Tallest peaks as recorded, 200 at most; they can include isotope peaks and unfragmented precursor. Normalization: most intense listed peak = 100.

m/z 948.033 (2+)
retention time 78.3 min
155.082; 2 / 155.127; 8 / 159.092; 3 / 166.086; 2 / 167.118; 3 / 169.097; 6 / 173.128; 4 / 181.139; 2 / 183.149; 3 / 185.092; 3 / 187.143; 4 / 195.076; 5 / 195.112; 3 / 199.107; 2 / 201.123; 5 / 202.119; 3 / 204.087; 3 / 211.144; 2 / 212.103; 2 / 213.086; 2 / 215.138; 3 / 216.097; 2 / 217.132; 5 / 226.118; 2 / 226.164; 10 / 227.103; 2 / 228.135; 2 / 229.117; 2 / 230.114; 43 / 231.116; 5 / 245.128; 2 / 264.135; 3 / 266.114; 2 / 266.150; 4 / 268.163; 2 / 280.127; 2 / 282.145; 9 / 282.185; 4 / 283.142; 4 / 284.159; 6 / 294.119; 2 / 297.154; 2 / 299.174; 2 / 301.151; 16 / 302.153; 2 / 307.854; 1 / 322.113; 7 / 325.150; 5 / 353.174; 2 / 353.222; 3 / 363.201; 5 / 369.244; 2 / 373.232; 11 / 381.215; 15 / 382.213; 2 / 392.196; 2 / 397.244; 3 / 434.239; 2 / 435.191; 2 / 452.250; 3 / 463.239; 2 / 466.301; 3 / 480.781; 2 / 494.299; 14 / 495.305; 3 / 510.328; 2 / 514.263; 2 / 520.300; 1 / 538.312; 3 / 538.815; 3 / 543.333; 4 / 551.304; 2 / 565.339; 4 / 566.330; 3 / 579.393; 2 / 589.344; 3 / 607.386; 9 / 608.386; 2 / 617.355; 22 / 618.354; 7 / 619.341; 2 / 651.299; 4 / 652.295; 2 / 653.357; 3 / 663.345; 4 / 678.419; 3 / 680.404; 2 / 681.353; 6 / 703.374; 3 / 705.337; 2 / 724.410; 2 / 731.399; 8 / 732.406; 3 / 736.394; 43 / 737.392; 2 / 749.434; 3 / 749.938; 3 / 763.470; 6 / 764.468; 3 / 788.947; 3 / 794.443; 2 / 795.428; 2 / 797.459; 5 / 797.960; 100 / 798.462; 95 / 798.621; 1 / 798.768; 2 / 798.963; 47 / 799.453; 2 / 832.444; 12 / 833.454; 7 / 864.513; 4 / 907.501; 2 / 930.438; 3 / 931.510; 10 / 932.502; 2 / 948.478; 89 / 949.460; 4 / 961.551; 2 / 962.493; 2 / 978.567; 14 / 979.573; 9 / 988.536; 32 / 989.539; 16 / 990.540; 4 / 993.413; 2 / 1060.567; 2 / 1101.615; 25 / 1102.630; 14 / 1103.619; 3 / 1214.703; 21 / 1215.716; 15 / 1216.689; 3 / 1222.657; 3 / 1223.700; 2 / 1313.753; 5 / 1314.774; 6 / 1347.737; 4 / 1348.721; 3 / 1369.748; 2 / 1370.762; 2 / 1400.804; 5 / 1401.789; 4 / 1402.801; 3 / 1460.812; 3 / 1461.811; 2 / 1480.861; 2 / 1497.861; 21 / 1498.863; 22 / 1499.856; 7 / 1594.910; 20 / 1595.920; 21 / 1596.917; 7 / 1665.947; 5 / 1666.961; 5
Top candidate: TQAPPSVILGVTNPFFAK[+8.0142]
Confidence: 99%
Modified residues: a heavy SILAC label on K18; Monoisotopic mass: 1894.0444 Da; Protein: Protein DENND6A (DENND6A, Q8IWF6); Organism: Homo sapiens; Stretches of unproven order: T1-Q2, S6-V7
Assignments:
155.127 y(1)
226.164 y(2)
373.232 y(3)
520.300 y(4)
617.355 y(5)
731.399 y(6)
832.444 y(7)
931.510 y(8)
988.536 y(9)
1101.615 y(10)
1214.703 y(11)
1400.804 y(13)
1497.861 y(14)
749.434 y(14)^2
1594.910 y(15)
797.960 y(15)^2
1665.947 y(16)
230.114 b(2)
301.151 b(3)
681.353 b(7)
794.443 b(8)
788.947 y(15)-H2O^2
212.103 b(2)-H2O
213.086 b(2)-NH3
283.142 b(3)-H2O
663.345 b(7)-H2O
202.119 a(2)
167.118 internal-PP-CO
169.097 internal-AP
173.128 internal-VT-CO
185.092 internal-PS
195.112 internal-PP
201.123 internal-VT
216.097 internal-TN
217.132 internal-PF-CO
245.128 internal-PF
264.135 internal-PPS-H2O
266.150 internal-APP
282.145 internal-PPS
284.159 internal-PSV
297.154 internal-QAP
381.215 internal-PPSV
392.196 internal-PFF
397.244 internal-PSVI
494.299 internal-PPSVI
510.328 internal-PSVIL
607.386 internal-PPSVIL
231.116 b(2)+i
302.153 b(3)+i
495.305 internal-PPSVI+i
608.386 internal-PPSVIL+i
618.354 y(5)+i
732.406 y(6)+i
749.938 y(14)^2+i
798.462 y(15)^2+i
798.963 y(15)^2+2i
833.454 y(7)+i
989.539 y(9)+i
990.540 y(9)+2i
1215.716 y(11)+i
1498.863 y(14)+i
1499.856 y(14)+2i
1595.920 y(15)+i
1596.917 y(15)+2i
1666.961 y(16)+i

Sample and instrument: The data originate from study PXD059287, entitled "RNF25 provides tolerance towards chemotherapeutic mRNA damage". Species of origin: Homo sapiens. Recorded for this sample: strain: HAP1; material: cells; dose: 5 µM; time: 4 hours; extract: diGly (ubiquitin remnant) peptide enrichment. Proteolytic enzyme: trypsin. MS instrument: Q Exactive Plus | fragmentation: HCD.